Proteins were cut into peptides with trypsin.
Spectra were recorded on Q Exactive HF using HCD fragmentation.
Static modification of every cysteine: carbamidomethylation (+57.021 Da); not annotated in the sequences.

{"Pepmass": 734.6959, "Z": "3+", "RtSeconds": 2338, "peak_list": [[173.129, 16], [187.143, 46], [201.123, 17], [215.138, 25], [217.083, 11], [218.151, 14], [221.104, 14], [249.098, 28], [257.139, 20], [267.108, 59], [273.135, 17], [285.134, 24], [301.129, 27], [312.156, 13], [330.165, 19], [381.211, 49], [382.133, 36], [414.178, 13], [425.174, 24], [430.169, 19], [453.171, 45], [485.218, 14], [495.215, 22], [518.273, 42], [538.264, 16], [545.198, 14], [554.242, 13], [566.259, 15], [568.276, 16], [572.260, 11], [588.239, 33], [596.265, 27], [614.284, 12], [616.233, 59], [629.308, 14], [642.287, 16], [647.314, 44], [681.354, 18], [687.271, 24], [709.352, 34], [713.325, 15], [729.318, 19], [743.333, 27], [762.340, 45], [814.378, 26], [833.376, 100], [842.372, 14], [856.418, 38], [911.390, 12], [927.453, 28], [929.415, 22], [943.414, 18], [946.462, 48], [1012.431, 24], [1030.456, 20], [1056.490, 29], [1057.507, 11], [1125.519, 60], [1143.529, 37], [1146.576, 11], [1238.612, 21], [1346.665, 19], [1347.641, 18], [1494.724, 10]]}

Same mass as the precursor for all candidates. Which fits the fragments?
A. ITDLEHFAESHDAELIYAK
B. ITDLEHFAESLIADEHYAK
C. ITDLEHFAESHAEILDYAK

Choice B (ITDLEHFAESLIADEHYAK).

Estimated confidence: 0.99
Ions assigned: 833.376 = y7 | 1125.519 = b10-H2O | 267.108 = internal EH | 381.211 = y3 | 946.462 = y8 | 187.143 = a2 | 453.171 = internal ADEH | 762.340 = y6 | 647.314 = y5 | 518.273 = y4 | 856.418 = b7 | 1143.529 = b10 | 382.133 = internal DEH | 709.352 = b6 | 1056.490 = b9 | 927.453 = b8 | 249.098 = internal EH-H2O | 301.129 = internal HY | 215.138 = b2 | 285.134 = internal HF | 495.215 = internal DLEH | 1238.612 = b11-H2O | 257.139 = internal HF-CO | 1346.665 = y12 | 330.165 = b3 | 430.169 = internal EHY | 681.354 = a6 | 201.123 = y2-NH3 | 273.135 = internal HY-CO | 629.308 = y5-H2O | 545.198 = internal DEHY | 218.151 = y2 | 312.156 = b3-H2O | 414.178 = internal EHF | 217.083 = internal TD | 1146.576 = y10